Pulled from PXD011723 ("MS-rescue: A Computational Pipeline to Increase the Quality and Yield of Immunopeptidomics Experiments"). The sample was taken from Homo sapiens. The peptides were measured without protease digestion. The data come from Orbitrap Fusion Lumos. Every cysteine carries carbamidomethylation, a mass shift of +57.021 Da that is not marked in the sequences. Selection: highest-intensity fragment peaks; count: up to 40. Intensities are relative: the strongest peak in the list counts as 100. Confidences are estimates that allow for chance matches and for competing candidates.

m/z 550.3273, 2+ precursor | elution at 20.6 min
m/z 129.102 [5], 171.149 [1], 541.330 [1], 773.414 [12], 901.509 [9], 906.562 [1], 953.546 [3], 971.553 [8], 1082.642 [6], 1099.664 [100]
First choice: VVKPGNTKEK
How sure: 90%
PTMs: none
Molecular formula: C48H86N14O15
Calculated monoisotopic mass: 1098.6397 Da
Mass error: +0.3 ppm
Share of listed intensity explained: 22%
Backbone bonds with an ion: 3 of 9
From protein: F-box only protein 34 (FBXO34, Q9NWN3)
Location: 110-119
Taxon: Homo sapiens
What each peak is: 129.102 y1-H2O | 171.149 a2 | 541.330 p-H2O²⁺ | 773.414 y7 | 901.509 y8 | 953.546 b9